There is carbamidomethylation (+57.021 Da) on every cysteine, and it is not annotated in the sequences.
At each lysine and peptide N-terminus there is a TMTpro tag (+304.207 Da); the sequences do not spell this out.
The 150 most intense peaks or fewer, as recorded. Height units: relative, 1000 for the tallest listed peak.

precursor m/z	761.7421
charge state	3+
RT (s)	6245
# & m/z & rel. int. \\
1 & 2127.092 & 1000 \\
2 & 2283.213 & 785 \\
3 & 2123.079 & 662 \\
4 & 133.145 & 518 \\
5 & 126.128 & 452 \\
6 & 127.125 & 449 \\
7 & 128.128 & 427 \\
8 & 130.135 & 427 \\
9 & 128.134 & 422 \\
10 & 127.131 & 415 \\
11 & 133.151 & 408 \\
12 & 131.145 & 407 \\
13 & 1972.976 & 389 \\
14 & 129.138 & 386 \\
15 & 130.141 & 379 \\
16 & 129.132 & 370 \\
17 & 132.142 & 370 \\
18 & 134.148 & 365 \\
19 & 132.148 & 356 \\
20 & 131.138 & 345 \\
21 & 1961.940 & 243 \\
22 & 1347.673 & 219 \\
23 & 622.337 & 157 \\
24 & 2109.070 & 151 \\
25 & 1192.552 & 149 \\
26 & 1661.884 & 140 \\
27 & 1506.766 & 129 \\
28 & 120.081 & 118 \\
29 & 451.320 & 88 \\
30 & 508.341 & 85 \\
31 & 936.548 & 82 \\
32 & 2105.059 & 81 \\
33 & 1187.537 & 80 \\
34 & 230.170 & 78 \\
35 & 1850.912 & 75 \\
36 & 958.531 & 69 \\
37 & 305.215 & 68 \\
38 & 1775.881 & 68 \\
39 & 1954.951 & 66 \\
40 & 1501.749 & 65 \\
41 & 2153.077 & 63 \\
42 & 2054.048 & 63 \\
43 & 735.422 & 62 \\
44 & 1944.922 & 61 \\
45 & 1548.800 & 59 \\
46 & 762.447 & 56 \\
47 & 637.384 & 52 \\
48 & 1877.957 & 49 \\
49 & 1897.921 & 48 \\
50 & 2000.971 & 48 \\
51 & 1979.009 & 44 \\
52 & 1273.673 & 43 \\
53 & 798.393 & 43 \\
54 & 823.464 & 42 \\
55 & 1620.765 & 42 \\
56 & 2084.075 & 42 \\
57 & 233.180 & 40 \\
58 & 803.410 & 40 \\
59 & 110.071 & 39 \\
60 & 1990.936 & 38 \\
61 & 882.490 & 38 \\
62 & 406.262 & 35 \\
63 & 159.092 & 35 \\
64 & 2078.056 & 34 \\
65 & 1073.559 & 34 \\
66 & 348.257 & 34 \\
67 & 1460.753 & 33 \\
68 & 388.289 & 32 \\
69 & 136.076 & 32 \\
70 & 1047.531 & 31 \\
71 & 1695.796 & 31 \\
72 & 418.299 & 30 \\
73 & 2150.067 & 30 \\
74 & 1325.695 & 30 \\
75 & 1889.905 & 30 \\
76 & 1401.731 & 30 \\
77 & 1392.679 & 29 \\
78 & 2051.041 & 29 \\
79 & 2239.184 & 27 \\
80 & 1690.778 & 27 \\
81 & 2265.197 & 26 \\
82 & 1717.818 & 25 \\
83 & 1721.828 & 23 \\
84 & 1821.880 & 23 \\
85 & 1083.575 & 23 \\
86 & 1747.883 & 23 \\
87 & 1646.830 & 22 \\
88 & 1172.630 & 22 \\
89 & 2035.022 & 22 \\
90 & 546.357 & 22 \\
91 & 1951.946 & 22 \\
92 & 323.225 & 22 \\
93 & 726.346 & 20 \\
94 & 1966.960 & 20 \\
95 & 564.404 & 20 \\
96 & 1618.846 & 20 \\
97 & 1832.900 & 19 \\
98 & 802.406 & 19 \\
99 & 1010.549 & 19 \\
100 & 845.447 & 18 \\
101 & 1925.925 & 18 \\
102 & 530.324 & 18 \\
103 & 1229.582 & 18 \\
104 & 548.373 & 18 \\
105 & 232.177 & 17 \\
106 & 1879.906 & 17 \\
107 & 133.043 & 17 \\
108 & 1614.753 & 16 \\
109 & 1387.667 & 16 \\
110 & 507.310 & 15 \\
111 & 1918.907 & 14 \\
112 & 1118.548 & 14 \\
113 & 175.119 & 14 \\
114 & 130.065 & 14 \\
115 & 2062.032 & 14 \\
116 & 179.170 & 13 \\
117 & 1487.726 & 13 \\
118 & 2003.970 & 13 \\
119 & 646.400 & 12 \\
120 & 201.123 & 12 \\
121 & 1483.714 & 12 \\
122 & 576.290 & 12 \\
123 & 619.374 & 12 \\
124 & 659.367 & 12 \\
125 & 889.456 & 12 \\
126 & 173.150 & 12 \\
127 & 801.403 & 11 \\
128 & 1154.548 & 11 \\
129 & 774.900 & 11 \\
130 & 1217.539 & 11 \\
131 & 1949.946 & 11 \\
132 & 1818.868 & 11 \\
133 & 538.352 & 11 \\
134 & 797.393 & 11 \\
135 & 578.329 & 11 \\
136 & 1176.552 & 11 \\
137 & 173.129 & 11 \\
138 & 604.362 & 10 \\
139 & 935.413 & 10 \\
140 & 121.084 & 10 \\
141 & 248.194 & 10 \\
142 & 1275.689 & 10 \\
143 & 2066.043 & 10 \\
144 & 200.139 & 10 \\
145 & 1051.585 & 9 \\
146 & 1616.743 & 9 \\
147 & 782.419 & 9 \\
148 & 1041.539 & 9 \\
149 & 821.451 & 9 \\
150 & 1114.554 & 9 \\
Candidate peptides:
1. TTDIFQTVDLWEGK with a sodium ion in place of a proton (+21.982 Da); the site is not settled (prob. 90%)
Measured neutral mass: 2282.204 Da
Assignments:
120.081: Imm-F
121.084: Imm-F isotope
126.128: reporter
127.125: reporter
127.131: reporter
128.128: reporter
128.134: reporter
129.132: reporter
129.138: reporter
130.135: reporter
130.141: reporter
131.138: reporter
131.145: reporter
132.142: reporter
132.148: reporter
133.145: reporter
133.151: reporter
134.148: reporter
159.092: Imm-W
305.215: cleaved tag
406.262: b(1)
451.320: y(1)
507.310: b(2)
508.341: y(2)
619.374: y(3)-H2O
622.337: b(3)
637.384: y(3)
735.422: b(4)
774.900: y(10)++
823.464: y(4)
882.490: b(5)
936.548: y(5)
1010.549: b(6)
1073.559: y(6)
1172.630: y(7)
1273.673: y(8)
1347.673: b(9)
1401.731: y(9)
1460.753: b(10)
1548.800: y(10)
1618.846: a(11)
1646.830: b(11)
1661.884: y(11)
1747.883: a(12)
1775.881: b(12)
1832.900: b(13)
1877.957: y(13)
2283.213: parent

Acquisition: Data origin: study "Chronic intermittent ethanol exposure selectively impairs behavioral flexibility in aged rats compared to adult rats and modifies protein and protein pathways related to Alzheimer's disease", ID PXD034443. Species: Rattus norvegicus. Sample conditions: material: hippocampus; time: young adult (8 weeks old at start); tmt mix: ethanol gavage and water gavage rats; fraction: 5. Peptides were generated by digestion with trypsin. Instrument = Q Exactive HF.